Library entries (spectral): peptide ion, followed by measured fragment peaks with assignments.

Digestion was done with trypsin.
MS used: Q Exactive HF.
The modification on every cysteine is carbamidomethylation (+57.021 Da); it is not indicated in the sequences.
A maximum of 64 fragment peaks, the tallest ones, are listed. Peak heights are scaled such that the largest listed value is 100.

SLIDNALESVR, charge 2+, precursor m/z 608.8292
[173.128 100.0] (a2+)
[903.449 59.4] (y8+)
[201.123 53.4] (b2+)
[1016.539 48.4] (y9+)
[788.423 21.3] (y7+)
[490.260 19.0] (y4+)
[674.372 16.4]
[361.219 14.4] (y3+)
[409.918 13.7]
[301.114 12.5] (internal DNA)
[280.339 12.2]
Certainty: 99%

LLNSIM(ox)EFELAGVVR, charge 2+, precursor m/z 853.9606
[1102.584 100.0] (y10-CH4SO+)
[1019.548 64.1] (y9+)
[1166.582 63.0] (y10+)
[199.180 56.2] (a2+)
[227.174 50.8] (b2+)
[890.498 47.0] (y8+)
[614.398 44.4] (y6+)
[501.310 43.9] (y5+)
[410.238 42.7] (b4-H2O+)
[430.277 38.7] (y4+)
[891.514 30.1]
[175.118 29.4] (y1+)
[743.440 29.2] (y7+)
[297.155 28.9] (internal LNS-H2O)
[1303.706 28.1]
[315.166 27.0] (internal LNS)
[1417.735 26.1]
[1302.693 23.7]
[428.249 22.9] (b4+)
[202.082 13.6] (internal NS)
[274.187 13.3] (y2+)
[228.134 12.8] (internal LN)
[585.332 12.8]
[341.218 11.9] (b3+)
[1168.599 11.4]
[215.138 10.8]
[748.900 10.5]
[1216.682 10.5] (y11-CH4SO+ iso1)
[1215.675 10.4] (y11-CH4SO+)
[745.456 8.9]
[501.248 7.4]
[541.340 7.4]
[343.162 6.6]
[296.198 6.2]
[197.129 6.2]
[287.168 6.1]
[282.143 6.0]
[270.267 5.9]
[173.128 5.5]
Certainty: 99%